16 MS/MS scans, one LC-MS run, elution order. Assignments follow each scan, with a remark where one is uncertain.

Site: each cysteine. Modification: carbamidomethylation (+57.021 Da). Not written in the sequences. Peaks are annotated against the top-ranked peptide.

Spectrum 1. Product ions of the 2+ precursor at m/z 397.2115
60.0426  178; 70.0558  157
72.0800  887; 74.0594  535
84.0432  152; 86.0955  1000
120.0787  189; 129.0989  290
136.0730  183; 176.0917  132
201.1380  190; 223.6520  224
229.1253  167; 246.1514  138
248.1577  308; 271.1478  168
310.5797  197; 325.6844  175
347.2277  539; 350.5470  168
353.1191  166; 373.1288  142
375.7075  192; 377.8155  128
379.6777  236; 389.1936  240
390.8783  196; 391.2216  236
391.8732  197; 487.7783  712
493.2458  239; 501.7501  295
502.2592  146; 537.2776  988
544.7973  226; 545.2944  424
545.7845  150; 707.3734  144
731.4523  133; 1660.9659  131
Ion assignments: none
Candidate: no reliable match
Neutral mass: 792.408 Da

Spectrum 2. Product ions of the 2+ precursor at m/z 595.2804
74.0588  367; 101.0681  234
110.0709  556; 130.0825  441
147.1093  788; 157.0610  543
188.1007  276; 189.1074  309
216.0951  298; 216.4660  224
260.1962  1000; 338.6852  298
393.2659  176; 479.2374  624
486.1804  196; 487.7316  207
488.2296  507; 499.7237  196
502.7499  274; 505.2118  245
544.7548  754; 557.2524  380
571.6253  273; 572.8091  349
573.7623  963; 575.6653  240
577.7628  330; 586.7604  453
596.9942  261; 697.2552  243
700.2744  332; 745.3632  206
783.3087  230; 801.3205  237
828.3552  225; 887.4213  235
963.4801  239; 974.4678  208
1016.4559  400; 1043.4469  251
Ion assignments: 260.1962 [y2 +LK] | 887.4213 [y7] | 974.4678 [y8 +S] | 487.7316 [y8²⁺] | 544.7548 [y9²⁺ +N] | 216.0951 [b2 +TN] | 700.2744 [b6] | 801.3205 [b7 +T] | 1043.4469 [b9 +EL] | 783.3087 [b7-H2O] | 74.0588 [a1] | 188.1007 [a2] | 586.7604 [parent-NH3²⁺] | 110.0709 [imm. H]
Candidate: TNSEHMTELK (prob. 99%)
Formula: C48H80N14O19S | Explained intensity: 37% | Neutral mass: 1188.546 Da

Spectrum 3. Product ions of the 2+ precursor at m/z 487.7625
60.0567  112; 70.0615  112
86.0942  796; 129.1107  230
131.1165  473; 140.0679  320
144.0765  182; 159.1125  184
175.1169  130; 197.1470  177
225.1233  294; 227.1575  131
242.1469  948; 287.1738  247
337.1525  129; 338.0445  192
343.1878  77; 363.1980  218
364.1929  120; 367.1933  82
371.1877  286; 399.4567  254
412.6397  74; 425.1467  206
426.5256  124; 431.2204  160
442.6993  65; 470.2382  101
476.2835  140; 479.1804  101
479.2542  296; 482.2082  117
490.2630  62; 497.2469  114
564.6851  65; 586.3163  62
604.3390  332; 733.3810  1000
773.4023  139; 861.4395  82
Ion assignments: 175.1169 [y1 +R] | 363.1980 [y3 +ST] | 476.2835 [y4 +L] | 604.3390 [y6 +GA] | 733.3810 [y7 +E] | 367.1933 [y7²⁺] | 861.4395 [y8 +Q] | 431.2204 [y8²⁺] | 242.1469 [b2 +LQ] | 371.1877 [b3 +E] | 586.3163 [y6-H2O] | 225.1233 [b2-NH3] | 479.2542 [parent-NH3²⁺] | 86.0942 [imm. L/I]
Candidate: LQEGALSTR (prob. 90%)
Formula: C40H71N13O15 | Explained intensity: 54% | Neutral mass: 973.510 Da

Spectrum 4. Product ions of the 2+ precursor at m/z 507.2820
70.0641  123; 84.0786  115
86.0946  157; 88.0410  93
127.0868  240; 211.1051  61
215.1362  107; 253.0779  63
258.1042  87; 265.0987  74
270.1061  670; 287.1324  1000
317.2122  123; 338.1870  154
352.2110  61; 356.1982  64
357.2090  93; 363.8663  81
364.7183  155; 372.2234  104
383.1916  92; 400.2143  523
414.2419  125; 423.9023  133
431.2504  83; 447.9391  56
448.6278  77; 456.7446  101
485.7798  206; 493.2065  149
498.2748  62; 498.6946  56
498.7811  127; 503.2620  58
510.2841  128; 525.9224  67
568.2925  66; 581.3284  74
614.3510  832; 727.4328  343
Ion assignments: none
Candidate: unidentified
Neutral mass: 1012.549 Da

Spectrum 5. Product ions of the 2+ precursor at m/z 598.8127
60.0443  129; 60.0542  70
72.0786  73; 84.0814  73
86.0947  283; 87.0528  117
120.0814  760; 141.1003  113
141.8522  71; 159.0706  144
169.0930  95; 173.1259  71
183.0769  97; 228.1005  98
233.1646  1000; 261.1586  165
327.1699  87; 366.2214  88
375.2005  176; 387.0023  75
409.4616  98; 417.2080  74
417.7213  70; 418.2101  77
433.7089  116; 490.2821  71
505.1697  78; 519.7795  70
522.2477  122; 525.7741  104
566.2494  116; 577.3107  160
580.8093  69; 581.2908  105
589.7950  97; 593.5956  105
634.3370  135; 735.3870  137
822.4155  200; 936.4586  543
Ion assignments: 490.2821 [y4] | 577.3107 [y5 +S] | 634.3370 [y6 +G] | 735.3870 [y7 +T] | 822.4155 [y8 +S] | 936.4586 [y9 +N] | 261.1586 [b2 +FL] | 375.2005 [b3 +N] | 233.1646 [a2] | 60.0443 [imm. S] | 84.0814 [imm. K-NH3] | 86.0947 [imm. L/I] | 120.0814 [imm. F]
Candidate: FLNSTGSTLEK (prob. 99%)
Formula: C52H85N13O19 | Explained intensity: 61% | Neutral mass: 1195.611 Da

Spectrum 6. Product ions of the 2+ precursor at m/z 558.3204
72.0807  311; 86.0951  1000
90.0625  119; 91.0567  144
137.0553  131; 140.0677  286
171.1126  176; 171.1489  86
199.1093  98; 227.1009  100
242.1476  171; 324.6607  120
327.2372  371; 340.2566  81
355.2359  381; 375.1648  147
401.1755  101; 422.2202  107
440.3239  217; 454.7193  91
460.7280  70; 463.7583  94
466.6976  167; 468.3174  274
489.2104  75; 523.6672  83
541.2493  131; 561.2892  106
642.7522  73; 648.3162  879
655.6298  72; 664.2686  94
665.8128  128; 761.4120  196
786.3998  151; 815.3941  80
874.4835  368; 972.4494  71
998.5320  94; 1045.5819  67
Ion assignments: 422.2202 [y4] | 648.3162 [y6 +PE] | 324.6607 [y6²⁺] | 761.4120 [y7 +L] | 874.4835 [y8 +L] | 242.1476 [b3 +AGI] | 355.2359 [b4 +L] | 468.3174 [b5 +L] | 327.2372 [a4] | 440.3239 [a5] | 171.1126 [int(GI)] | 227.1009 [int(PE)] | 340.2566 [int(ILL)] | 86.0951 [imm. L/I]
Candidate: AGILLPESSTK (prob. 65%)
Neutral mass: 1114.626 Da

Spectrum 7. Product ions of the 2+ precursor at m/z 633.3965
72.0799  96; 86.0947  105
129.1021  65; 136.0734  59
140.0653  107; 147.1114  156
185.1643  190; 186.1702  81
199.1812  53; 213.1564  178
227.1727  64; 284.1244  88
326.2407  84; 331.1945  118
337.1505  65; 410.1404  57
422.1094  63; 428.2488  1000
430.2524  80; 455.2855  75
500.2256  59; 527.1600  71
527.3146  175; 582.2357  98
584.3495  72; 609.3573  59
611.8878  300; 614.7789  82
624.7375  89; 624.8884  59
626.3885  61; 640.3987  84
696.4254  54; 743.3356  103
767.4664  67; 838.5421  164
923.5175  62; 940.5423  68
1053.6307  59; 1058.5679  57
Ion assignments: 147.1114 [y1 +K] | 331.1945 [y3 +PS] | 428.2488 [y4 +P] | 527.3146 [y5 +V] | 640.3987 [y6 +I] | 940.5423 [y8 +EK[Carbamyl]] | 1053.6307 [y9 +I] | 213.1564 [b2 +VL] | 326.2407 [b3 +I] | 455.2855 [b4 +E] | 626.3885 [b5 +K[Carbamyl]] | 838.5421 [b7 +IV] | 129.1021 [y1-H2O] | 923.5175 [y8-NH3] | 609.3573 [b5-NH3] | 185.1643 [a2] | 624.8884 [parent-NH3²⁺] | 199.1812 [int(LI-CO)] | 227.1727 [int(LI)] | 72.0799 [imm. V] | 86.0947 [imm. L/I]
Candidate: VLIEK[Carbamyl]IVPPSK (prob. 90%)
Formula: C59H104N14O16 | Explained intensity: 64% | Neutral mass: 1264.778 Da

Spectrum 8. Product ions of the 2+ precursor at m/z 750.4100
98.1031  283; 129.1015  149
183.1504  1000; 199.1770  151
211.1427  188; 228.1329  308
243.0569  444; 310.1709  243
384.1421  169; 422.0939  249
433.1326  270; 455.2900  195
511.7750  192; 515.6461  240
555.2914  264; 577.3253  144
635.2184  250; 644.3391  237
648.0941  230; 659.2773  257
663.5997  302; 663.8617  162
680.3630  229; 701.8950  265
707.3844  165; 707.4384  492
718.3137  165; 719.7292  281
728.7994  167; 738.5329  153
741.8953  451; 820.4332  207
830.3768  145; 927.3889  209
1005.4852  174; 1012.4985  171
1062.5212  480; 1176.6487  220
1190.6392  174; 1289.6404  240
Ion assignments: 310.1709 [y2 +YK] | 820.4332 [y6] | 1062.5212 [y8 +QN] | 1289.6404 [y10 +NL] | 701.8950 [y11²⁺ +I] | 211.1427 [b2 +PI] | 680.3630 [b6] | 1190.6392 [b10] | 129.1015 [y1-H2O] | 183.1504 [a2] | 741.8953 [parent-NH3²⁺]
Candidate: PINLQNRPAWYK (prob. 30%)
Neutral mass: 1498.805 Da

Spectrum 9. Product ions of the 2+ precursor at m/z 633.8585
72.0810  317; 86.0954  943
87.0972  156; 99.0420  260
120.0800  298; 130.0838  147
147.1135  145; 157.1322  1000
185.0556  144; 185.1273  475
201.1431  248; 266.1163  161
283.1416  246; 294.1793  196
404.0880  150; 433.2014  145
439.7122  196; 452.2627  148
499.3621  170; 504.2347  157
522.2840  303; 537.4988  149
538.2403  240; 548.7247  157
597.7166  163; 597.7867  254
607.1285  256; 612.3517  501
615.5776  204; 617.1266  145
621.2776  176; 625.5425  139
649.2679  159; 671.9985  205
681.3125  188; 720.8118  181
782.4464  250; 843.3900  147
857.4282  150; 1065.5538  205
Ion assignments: 147.1135 [y1 +K] | 294.1793 [y2 +F] | 522.2840 [y4 +EV] | 782.4464 [y6 +FI] | 185.1273 [b2 +AI] | 130.0838 [y1-NH3] | 1065.5538 [y8-NH3] | 857.4282 [b7-NH3] | 157.1322 [a2] | 72.0810 [imm. V] | 86.0954 [imm. L/I] | 120.0800 [imm. F] | 87.0972 [imm. L/I 13C]
Candidate: AIEK[Carbamyl]FIEVFK (prob. 90%)
Formula: C61H95N13O16 | Explained intensity: 46% | Neutral mass: 1265.702 Da

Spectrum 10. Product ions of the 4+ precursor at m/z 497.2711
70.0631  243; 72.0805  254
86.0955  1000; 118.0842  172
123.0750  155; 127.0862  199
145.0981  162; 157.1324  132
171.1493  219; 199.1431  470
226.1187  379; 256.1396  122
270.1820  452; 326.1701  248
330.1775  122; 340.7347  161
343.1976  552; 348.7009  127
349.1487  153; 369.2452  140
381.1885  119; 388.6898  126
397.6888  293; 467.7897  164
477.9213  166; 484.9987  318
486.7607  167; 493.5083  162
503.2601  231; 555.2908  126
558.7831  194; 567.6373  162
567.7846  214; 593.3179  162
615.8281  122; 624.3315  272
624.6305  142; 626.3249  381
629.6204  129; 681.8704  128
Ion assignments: none
Candidate: no peptide assigned
Neutral mass: 1985.055 Da

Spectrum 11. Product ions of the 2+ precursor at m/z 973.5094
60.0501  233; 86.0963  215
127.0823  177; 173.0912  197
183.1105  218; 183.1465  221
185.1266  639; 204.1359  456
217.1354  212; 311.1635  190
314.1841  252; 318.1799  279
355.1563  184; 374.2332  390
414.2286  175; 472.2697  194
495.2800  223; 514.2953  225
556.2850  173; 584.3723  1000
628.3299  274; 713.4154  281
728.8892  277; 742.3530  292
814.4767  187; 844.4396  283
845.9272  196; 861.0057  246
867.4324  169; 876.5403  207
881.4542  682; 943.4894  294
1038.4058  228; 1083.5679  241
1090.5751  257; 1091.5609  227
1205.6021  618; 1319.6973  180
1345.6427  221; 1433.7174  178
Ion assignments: 204.1359 [y2 +GK] | 374.2332 [y4 +GL] | 584.3723 [y6 +PI] | 713.4154 [y7 +E] | 814.4767 [y8 +T] | 1090.5751 [y10 +FE] | 1205.6021 [y11 +D] | 1433.7174 [y13 +DI] | 845.9272 [y16²⁺ +GTV] | 881.4542 [y17²⁺ +A] | 185.1266 [b2 +AL] | 414.2286 [b5 +AGT] | 628.3299 [b7 +VD] | 86.0963 [imm. L/I]
Candidate: ALAGTVDIDFETEPIGLGK (prob. 99%)
Formula: C87H140N20O30 | Explained intensity: 49% | Neutral mass: 1945.004 Da

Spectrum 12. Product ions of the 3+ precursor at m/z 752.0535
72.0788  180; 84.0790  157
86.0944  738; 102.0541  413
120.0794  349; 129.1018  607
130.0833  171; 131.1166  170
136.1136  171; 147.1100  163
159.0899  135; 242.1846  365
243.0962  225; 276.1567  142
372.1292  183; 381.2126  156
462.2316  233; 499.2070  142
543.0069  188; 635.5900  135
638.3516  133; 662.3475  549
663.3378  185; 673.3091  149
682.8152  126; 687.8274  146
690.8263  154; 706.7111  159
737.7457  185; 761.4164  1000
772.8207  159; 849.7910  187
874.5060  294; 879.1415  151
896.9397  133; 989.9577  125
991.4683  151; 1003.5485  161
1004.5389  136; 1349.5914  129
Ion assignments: 147.1100 [y1 +K] | 276.1567 [y2 +E] | 462.2316 [y3 +W] | 662.3475 [y5 +SL] | 761.4164 [y6 +V] | 381.2126 [y6²⁺] | 874.5060 [y7 +L] | 1003.5485 [y8 +E] | 242.1846 [b2 +IK] | 690.8263 [b12²⁺] | 129.1018 [y1-H2O] | 72.0788 [imm. V] | 86.0944 [imm. L/I] | 102.0541 [imm. E] | 120.0794 [imm. F] | 159.0899 [imm. W]
Candidate: IKPADNTYSFNELVSLWEK (prob. 90%)
Formula: C104H156N24O32 | Explained intensity: 60% | Neutral mass: 2253.139 Da

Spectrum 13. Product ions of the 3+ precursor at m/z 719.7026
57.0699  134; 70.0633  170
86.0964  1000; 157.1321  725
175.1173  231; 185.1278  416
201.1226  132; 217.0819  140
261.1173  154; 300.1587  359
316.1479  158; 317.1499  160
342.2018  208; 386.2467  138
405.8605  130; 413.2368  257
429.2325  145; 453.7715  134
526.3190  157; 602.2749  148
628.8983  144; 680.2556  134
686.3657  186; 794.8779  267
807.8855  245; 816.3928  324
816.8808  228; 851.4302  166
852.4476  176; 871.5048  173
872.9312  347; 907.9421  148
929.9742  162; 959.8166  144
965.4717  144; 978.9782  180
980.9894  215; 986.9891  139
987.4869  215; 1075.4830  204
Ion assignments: 175.1173 [y1 +R] | 1075.4830 [y8] | 602.2749 [y9²⁺ +Q] | 816.3928 [y13²⁺] | 872.9312 [y14²⁺ +L] | 986.9891 [y16²⁺ +DI] | 185.1278 [b2 +AL] | 300.1587 [b3 +D] | 413.2368 [b4 +I] | 526.3190 [b5 +L] | 807.8855 [y13-NH3²⁺] | 157.1321 [a2] | 201.1226 [int(LS)] | 316.1479 [int(LSD)] | 342.2018 [int(LDI)] | 429.2325 [int(DILS)] | 86.0964 [imm. L/I] | 987.4869 [y16²⁺ 13C]
Candidate: ALDILSDILQNSK[Carbamyl]FDEHR (prob. 30%)
Neutral mass: 2156.086 Da

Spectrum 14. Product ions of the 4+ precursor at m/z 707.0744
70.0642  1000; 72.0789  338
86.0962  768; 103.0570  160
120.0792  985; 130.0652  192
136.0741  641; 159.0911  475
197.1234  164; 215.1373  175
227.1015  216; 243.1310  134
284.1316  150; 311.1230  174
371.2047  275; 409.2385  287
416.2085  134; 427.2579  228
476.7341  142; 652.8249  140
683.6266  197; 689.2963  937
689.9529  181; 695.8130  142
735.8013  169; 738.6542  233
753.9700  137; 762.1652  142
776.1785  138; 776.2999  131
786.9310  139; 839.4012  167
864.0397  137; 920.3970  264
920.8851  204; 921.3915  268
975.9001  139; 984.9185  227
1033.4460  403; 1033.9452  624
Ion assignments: 920.3970 [y15²⁺] | 984.9185 [y16²⁺ +E] | 1033.4460 [y17²⁺ +P] | 243.1310 [b2 +EI] | 427.2579 [b4 +AL] | 215.1373 [a2] | 227.1015 [int(PE)] | 70.0642 [imm. P] | 72.0789 [imm. V] | 86.0962 [imm. L/I] | 120.0792 [imm. F] | 136.0741 [imm. Y] | 159.0911 [imm. W] | 1033.9452 [y17²⁺ 13C]
Candidate: EIALWFPEGTVNWQSNAHPWIYE plus a potassium ion in place of a proton (+37.956 Da), site not determined (prob. 35%)
Neutral mass: 2824.268 Da

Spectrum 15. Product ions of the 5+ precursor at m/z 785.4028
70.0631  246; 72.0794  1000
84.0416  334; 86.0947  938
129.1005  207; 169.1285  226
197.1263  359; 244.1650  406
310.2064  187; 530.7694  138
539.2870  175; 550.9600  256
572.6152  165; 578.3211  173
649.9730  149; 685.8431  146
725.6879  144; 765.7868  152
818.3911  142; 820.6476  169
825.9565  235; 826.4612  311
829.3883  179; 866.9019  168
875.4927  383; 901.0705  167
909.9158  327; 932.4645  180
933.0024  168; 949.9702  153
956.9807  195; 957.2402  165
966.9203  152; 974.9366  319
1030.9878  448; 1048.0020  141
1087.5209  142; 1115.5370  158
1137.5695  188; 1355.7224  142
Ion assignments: 244.1650 [y2 +PK] | 909.9158 [y14²⁺] | 1030.9878 [y16²⁺ +LE] | 1087.5209 [y17²⁺ +I] | 197.1263 [b2 +VP] | 825.9565 [b15²⁺] | 550.9600 [b15³⁺] | 875.4927 [b16²⁺ +V] | 129.1005 [y1-H2O] | 70.0631 [imm. P] | 72.0794 [imm. V] | 86.0947 [imm. L/I] | 826.4612 [b15²⁺ 13C]
Candidate: VPVLVHHDKPLAESQVILEYIDETWENYPILPK with a calcium ion in place of two protons (+37.947 Da); the site is not settled (prob. 40%)
Neutral mass: 3921.978 Da

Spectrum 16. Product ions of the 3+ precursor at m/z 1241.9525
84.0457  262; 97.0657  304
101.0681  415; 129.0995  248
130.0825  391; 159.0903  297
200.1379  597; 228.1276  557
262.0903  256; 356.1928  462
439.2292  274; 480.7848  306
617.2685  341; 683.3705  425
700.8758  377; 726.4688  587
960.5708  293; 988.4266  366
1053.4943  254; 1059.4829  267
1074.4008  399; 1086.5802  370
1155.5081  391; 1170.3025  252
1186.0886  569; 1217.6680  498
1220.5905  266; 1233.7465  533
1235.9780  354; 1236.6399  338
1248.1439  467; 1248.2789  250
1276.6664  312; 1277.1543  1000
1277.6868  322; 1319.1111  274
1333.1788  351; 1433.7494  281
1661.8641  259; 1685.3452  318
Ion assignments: 960.5708 [y10] | 480.7848 [y10²⁺] | 1217.6680 [y12 +WA] | 1248.1439 [y23²⁺] | 1333.1788 [y25²⁺ +LG] | 356.1928 [b3 +NIQ] | 617.2685 [b5 +TC] | 988.4266 [b8 +LEE] | 1059.4829 [b9 +A] | 439.2292 [b4-H2O] | 200.1379 [a2] | 84.0457 [imm. E-H2O] | 159.0903 [imm. W]
Candidate: NIQTCLEEALGPFGISDWNS[Formyl]VFWAPHPGGAAIIK (prob. 20%); or NIQTCLEEALGPFGIS[Formyl]DWNSVFWAPHPGGAAIIK (prob. 15%)
Neutral mass: 3722.836 Da

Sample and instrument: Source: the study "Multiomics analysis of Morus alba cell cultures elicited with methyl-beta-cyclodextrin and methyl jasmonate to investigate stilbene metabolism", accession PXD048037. The material is from Morus alba. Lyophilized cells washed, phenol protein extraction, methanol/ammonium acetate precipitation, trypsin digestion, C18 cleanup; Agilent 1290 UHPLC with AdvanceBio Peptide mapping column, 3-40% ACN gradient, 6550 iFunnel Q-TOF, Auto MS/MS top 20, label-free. The digestion used trypsin. Fragment spectra were generated by CID and measured on 6550 iFunnel Q-TOF LC/MS.